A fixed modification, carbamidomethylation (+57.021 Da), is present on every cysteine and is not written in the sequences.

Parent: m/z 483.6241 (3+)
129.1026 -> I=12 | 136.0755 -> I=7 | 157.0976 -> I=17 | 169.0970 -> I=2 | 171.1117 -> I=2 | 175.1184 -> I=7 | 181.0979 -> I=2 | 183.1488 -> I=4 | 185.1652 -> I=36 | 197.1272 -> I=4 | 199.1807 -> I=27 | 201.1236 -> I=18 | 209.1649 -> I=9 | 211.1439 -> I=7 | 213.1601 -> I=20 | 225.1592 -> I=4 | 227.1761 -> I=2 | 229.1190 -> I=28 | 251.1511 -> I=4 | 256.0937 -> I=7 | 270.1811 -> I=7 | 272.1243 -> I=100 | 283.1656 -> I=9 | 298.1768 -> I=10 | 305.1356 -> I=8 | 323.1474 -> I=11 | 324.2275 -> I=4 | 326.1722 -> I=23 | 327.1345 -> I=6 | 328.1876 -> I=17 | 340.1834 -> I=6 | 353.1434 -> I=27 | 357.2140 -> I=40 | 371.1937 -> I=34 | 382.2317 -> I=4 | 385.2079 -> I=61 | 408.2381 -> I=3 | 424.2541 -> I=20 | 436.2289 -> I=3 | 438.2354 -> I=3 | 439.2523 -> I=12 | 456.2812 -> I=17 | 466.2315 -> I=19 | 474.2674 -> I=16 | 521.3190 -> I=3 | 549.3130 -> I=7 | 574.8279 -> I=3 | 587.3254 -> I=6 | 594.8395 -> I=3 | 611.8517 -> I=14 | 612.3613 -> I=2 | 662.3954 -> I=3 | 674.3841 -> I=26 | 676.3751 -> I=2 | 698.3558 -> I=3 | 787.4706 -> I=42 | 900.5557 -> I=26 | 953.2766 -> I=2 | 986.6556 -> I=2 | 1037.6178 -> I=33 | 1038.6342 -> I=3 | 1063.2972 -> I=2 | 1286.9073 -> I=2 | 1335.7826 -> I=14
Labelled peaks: 175.12 y1, 199.18 a2, 209.16 b2-H2O, 227.18 b2, 323.15 int(GQH), 408.24 y11^3, 436.23 int(IGQH), 474.27 y4, 521.32 a5, 549.31 b5, 574.83 y10-NH3^2, 611.85 y11^2, 662.40 b6, 674.38 y6, 787.47 y7, 900.56 y8, 1037.62 y9, 1335.78 y12
Rank 1: LIGQHLLSIGLER
Probability correct: 99%
Chemical formula: C65H113N19O18 | Matched intensity: 28% | Bonds covered: 8 of 12 | Order taken from the database: G3-Q4, S8-I9, G10-E12

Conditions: Species listed for the study: Spodoptera frugiperda and Trichoplusia ni. Proteins were proteolysed with trypsin. Fragment m/z values are singly charged equivalents where a charge could be assigned, and as recorded otherwise.